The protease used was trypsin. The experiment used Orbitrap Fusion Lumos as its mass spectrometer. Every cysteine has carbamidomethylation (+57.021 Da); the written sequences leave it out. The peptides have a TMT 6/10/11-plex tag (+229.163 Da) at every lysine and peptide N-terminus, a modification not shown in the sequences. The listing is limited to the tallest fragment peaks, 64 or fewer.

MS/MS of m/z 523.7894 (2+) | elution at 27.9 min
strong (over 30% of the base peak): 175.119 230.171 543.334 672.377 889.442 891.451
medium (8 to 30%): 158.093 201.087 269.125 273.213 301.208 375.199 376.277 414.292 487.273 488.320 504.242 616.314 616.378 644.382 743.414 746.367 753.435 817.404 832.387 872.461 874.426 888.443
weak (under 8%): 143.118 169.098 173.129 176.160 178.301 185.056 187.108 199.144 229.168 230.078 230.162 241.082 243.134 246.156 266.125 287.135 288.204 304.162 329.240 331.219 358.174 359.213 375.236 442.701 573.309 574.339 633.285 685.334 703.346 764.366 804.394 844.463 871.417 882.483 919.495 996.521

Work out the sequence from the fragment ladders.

The precursor at m/z 523.7894, charge 2+, has a neutral mass of 1045.564 Da.

y series read C-terminus first; origin at water plus a proton (19.018):
y1 175.119: +156.101 = R
y2 304.162: +129.043 = E
y3 375.199: +71.037 = A
y4 504.242: +129.043 = E
y5 633.285: +129.043 = E
y6 746.367: +113.082 = L/I
Between the last y ion and the whole peptide (MH+): 300.20 = A with the terminal +229.16

b ladder (N-terminus first), start = proton (1.007):
b1 301.208: +300.201 = A with the terminal +229.16
b2 414.292: +113.084 = L/I
b3 543.334: +129.042 = E
b4 672.377: +129.043 = E
b5 743.414: +71.037 = A
b6 872.461: +129.047 = E
Spacing between the final b ion and MH+ minus water: 156.10 = R

So the match is AIEEAER, and its mass works out to 1045.561 Da. Telling L from I takes more than these masses.

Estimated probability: 0.95
Fragment matches: 175.119 y1, 230.171 whole tag, 672.377 b4, 543.334 b3, 414.292 b2, 743.414 b5, 301.208 b1, 375.199 y3, 273.213 a1, 158.093 y1-NH3, 504.242 y4, 746.367 y6, 644.382 a4, 872.461 b6, 201.087 int. EA, 287.135 y2-NH3, 844.463 a6, 243.134 int. IE, 633.285 y5, 358.174 y3-NH3, 304.162 y2